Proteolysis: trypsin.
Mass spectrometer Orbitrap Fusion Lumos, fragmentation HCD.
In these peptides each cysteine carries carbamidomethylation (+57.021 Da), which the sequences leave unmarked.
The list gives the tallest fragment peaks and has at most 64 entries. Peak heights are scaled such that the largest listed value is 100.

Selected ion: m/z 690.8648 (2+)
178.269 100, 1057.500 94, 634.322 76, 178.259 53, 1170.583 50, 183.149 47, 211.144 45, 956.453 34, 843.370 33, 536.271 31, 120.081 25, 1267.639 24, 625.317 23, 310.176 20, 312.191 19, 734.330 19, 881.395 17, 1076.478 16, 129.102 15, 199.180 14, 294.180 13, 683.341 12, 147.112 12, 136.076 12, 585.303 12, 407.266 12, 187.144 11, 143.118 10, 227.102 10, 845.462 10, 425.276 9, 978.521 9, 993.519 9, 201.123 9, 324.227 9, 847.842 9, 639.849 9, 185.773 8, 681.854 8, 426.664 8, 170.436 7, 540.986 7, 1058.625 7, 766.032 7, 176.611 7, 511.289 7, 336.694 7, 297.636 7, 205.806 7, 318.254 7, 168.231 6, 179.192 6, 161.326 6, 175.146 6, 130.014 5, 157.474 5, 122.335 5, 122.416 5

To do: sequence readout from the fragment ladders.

The neutral mass calculated from the precursor m/z 690.8648 and charge 2+ is 1379.715 Da.

The y-ion series, read from the C-terminus, with a start of 19.018 (water plus a proton):
y1 147.112: +128.094 = K
y2 310.176: +163.064 = Y
y4 536.271: +226.095 = a gap consistent with E + P
y5 683.341: +147.070 = F
y6 843.370: +160.029 = C(+57.02)
y7 956.453: +113.083 = L/I
y8 1057.500: +101.047 = T
y9 1170.583: +113.083 = L/I
y10 1267.639: +97.056 = P
How far from the last y ion to MH+? 113.08 = L/I

b series, N-terminal residue first, counted from a proton (1.007):
b2 211.144: +210.137 = a gap consistent with L/I + P
b3 324.227: +113.083 = L/I
b4 425.276: +101.049 = T
b 845.462: +420.186 = an unread stretch

Together the steps give LPLTLCF[gap 226.095]YK, with each open stretch written as its mass. Read L as L or I.

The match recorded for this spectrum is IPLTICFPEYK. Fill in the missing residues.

- PE: calculated 226.095, observed 226.095
Total: 1379.716 Da calculated, 1379.715 Da from the precursor.

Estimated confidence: confident, 99%
Fragment ions: 120.081 (imm(F)), 129.102 (y1-H2O), 136.076 (imm(Y)), 147.112 (y1), 183.149 (a2), 211.144 (b2), 227.102 (internal PE), 294.180 (internal PLT-H2O), 310.176 (y2), 312.191 (internal PLT), 324.227 (b3), 407.266 (b4-H2O), 425.276 (b4), 536.271 (y4), 585.303 (internal PLTIC), 625.317 (y10-H2O++), 634.322 (y10++), 681.854 (precursor-H2O++), 683.341 (y5), 843.370 (y6), 845.462 (b7), 956.453 (y7), 1057.500 (y8), 1170.583 (y9), 1267.639 (y10)